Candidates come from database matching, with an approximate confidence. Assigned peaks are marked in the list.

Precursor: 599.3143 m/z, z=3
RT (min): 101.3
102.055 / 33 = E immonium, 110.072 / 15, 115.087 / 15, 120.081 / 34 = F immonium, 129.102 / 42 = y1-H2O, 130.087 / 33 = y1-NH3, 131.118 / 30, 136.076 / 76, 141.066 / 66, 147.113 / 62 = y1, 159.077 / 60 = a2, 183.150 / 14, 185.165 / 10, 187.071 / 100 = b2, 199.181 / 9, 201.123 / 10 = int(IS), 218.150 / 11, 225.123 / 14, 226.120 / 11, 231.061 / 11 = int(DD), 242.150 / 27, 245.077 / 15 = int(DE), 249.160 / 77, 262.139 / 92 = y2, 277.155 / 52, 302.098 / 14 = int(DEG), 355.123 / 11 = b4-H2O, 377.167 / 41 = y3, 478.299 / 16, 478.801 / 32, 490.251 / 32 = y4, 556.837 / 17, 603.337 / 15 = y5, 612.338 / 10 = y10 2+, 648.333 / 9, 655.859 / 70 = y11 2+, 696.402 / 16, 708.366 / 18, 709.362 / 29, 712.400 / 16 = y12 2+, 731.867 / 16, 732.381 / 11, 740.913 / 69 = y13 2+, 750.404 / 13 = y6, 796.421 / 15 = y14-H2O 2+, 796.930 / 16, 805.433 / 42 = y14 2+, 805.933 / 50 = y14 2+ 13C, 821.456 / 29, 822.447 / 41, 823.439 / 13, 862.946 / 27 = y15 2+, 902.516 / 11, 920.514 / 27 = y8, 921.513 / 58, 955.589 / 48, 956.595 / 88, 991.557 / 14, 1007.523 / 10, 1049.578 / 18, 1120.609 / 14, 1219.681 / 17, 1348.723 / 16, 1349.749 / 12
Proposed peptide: ADEGISFRGLFIIDDK (99%)
Chemical formula: C81H126N20O26 | Theoretical neutral mass: 1794.9152 Da | Mass error: +3.3 ppm | Intensity explained: 49% | Bond coverage: 13 of 15 | Source protein: Peroxiredoxin-1 (Prdx1, P35700) | Residues: 121-136 | Residues the ladder does not order: F7-R8, G9-L10

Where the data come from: The origin of the sample is Mus musculus. The sample: strain: C57BL/10J; extract: SDS lysate, MED FASP LysC and trypsin digest. Digestion was done with trypsin. Instrument used: Q Exactive HF. Fragmentation used: HCD.